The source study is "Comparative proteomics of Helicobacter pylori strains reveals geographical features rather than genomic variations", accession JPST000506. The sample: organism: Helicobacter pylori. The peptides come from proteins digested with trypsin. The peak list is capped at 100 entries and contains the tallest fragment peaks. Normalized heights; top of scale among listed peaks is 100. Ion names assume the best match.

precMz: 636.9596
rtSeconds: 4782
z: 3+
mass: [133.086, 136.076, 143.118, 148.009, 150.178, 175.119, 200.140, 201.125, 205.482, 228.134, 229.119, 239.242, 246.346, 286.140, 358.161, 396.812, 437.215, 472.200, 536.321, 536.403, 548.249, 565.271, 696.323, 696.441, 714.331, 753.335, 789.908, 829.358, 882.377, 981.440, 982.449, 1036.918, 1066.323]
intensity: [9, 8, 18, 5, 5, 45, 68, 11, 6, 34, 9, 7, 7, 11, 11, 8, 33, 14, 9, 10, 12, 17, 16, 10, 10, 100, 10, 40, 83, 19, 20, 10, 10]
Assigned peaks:
175.119 y_1 +R
437.215 y_3 +FD
565.271 y_4 +Q
753.335 y_6 +GM
882.377 y_7 +E
981.440 y_8 +V
228.134 b_2 +[Carbamidomethyl]-GI
472.200 b_4 +ED
714.331 b_6 +EL
829.358 b_7 +D
548.249 y_4-17
200.140 a_2
201.125 int(LD-28)
229.119 int(LD)
286.140 int(VEG)
358.161 int(IED)
982.449 y_8 iso1
Leading candidate: [Carbamidomethyl]-GIEDELDVVEGMQFDR
Confidence in the match: likely, 70%
Lower-ranked matches: nothing close
Observed mass: 1907.857 Da